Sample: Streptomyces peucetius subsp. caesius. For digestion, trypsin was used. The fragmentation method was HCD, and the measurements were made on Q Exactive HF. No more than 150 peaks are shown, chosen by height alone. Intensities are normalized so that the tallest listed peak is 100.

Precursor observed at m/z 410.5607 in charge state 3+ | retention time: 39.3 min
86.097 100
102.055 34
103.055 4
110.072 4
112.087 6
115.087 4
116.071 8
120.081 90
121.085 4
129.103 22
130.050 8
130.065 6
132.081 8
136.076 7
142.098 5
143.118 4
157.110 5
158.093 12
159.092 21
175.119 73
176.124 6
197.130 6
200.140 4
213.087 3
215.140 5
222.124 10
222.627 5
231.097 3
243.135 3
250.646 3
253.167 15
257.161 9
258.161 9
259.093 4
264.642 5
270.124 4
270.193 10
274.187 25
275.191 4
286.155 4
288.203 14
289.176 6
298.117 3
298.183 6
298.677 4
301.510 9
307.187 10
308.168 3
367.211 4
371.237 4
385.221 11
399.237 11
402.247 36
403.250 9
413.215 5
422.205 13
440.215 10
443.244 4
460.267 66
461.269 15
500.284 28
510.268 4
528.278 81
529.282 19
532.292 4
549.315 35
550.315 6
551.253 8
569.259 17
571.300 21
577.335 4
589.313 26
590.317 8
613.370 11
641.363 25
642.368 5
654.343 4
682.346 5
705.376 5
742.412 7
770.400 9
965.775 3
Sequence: LREELEWVR
Match probability: 0.99
Close rivals: none
Mods: none
Mass error: +3.1 ppm
Cleavages seen: 7 of 8
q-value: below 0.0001
Measured neutral mass: 1228.660 Da
Annotation:
| m/z | ion |
|---|---|
| 175.119 | y1 |
| 274.187 | y2 |
| 460.267 | y3 |
| 589.313 | y4 |
| 270.193 | b2 |
| 399.237 | b3 |
| 528.278 | b4 |
| 264.642 | b4++ |
| 641.363 | b5 |
| 770.400 | b6 |
| 157.110 | y1-H2O |
| 158.093 | y1-NH3 |
| 257.161 | y2-NH3 |
| 443.244 | y3-NH3 |
| 222.124 | y3-NH3++ |
| 571.300 | y4-H2O |
| 286.155 | y4-H2O++ |
| 253.167 | b2-NH3 |
| 510.268 | b4-H2O |
| 371.237 | a3 |
| 500.284 | a4 |
| 613.370 | a5 |
| 742.412 | a6 |
| 215.140 | int EL-CO |
| 231.097 | int EE-CO |
| 243.135 | int EL |
| 259.093 | int EE |
| 86.097 | imm(L/I) |
| 102.055 | imm(E) |
| 112.087 | imm(R-NH3) |
| 159.092 | imm(W) |
| 176.124 | y1 isotope |
| 222.627 | y3-NH3++ isotope |
| 275.191 | y2 isotope |
| 461.269 | y3 isotope |
| 529.282 | b4 isotope |
| 590.317 | y4 isotope |
| 642.368 | b5 isotope |